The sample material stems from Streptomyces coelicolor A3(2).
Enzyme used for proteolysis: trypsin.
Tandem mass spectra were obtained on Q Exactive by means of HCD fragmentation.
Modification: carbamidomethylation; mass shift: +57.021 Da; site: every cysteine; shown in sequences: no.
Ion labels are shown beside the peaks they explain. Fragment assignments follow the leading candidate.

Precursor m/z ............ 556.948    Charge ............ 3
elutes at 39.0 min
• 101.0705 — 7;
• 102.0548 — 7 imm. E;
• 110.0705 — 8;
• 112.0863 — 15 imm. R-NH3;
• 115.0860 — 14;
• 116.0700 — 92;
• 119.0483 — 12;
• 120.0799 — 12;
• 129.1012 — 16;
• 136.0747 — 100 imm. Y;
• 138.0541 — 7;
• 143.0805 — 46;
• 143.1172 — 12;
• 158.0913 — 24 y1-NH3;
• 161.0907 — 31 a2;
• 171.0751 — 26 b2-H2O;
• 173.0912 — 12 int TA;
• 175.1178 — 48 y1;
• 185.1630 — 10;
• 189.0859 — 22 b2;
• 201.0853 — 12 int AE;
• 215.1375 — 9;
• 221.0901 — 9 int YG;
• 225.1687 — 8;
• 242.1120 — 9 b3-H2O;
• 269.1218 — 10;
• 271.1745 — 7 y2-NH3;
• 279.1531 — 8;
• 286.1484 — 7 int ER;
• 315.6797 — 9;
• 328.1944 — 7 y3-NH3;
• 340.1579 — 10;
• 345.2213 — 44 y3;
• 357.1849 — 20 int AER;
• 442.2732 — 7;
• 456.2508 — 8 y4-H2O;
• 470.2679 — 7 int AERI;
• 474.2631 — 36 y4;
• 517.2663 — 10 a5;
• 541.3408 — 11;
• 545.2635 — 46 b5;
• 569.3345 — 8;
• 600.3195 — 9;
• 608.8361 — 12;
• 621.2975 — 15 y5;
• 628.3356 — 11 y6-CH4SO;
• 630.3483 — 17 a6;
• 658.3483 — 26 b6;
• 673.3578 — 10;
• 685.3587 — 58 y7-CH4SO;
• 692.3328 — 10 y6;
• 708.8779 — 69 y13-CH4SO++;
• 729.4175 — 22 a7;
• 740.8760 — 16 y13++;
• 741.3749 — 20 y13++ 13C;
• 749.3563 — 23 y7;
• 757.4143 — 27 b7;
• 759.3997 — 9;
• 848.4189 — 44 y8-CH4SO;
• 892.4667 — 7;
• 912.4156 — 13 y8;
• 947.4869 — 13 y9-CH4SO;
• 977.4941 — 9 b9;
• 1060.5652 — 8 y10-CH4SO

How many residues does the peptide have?
A total of 15 residues.

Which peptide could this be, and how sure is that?
  STAERIVYGAM[+15.9949]EGLR	near certain

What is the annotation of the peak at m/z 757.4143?
The peak at m/z 757.4143 belongs to b7, i.e. the first 7 residues (STAERIV), charge 1+.

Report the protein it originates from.
Small ribosomal subunit protein uS7 (rspG, Q9L0K4), residues 37 to 51.

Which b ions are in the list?
b2, b5, b6, b7 and b9.

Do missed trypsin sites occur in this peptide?
Number missed: 1, directly after R5.